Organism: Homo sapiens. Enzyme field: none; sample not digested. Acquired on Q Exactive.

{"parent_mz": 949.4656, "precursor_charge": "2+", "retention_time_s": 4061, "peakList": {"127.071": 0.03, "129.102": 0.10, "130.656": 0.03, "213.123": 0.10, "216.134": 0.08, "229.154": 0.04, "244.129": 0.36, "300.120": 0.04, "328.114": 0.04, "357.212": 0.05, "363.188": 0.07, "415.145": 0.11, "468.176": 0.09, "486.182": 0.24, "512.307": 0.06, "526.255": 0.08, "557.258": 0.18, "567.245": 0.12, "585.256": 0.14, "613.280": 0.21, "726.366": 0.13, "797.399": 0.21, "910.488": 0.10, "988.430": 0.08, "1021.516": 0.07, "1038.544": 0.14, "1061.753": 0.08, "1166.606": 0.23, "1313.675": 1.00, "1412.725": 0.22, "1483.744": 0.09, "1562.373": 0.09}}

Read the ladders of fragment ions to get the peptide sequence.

Charge 2+ and m/z 949.4656 put the neutral mass of the precursor at 1896.917 Da.

Start at 19.018 (water plus a proton) and follow the y series from the C-terminus:
y? 363.188: +344.170 = a gap that this step does not resolve
y? 526.255: +163.067 = Y
y? 613.280: +87.025 = S
y? 726.366: +113.086 = L/I
y? 797.399: +71.033 = A
y? 910.488: +113.089 = L/I
y? 1038.544: +128.056 = Q
y? 1166.606: +128.062 = Q
y? 1313.675: +147.069 = F
y? 1412.725: +99.050 = V
Mass difference, last y ion to MH+: 485.20 = a gap that this step does not resolve

In the b series, reading runs from the N-terminus and begins at a proton (1.007):
b? 300.120: +299.113 = a gap that this step does not resolve
b? 415.145: +115.025 = D
b? 486.182: +71.037 = A
b? 585.256: +99.074 = V
b? 988.430: +403.174 = a gap that this step does not resolve

Putting the steps together: <299.113>DAVFQQLALSY<344.170>. This is not a full sequence. L stands for leucine or isoleucine, which have the same mass.

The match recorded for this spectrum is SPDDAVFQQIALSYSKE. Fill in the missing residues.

299.113 Da is SPD, whose residues add up to 299.112.
344.170 Da is SKE, whose residues add up to 344.170.
Calculated mass 1896.911 Da; observed 1896.917 Da.

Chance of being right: 0.99
Assignments: y3 (363.19); y4 (526.26); y5 (613.28); y6 (726.37); y7 (797.40); y8 (910.49); y9 (1038.54); y10 (1166.61); y11 (1313.68); y12 (1412.73); b3 (300.12); b4 (415.15); b5 (486.18); b6 (585.26); b9 (988.43); y9-17 (1021.52); b5-18 (468.18); b6-18 (567.25); a6 (557.26); internal SK (216.13); internal PDD (328.11)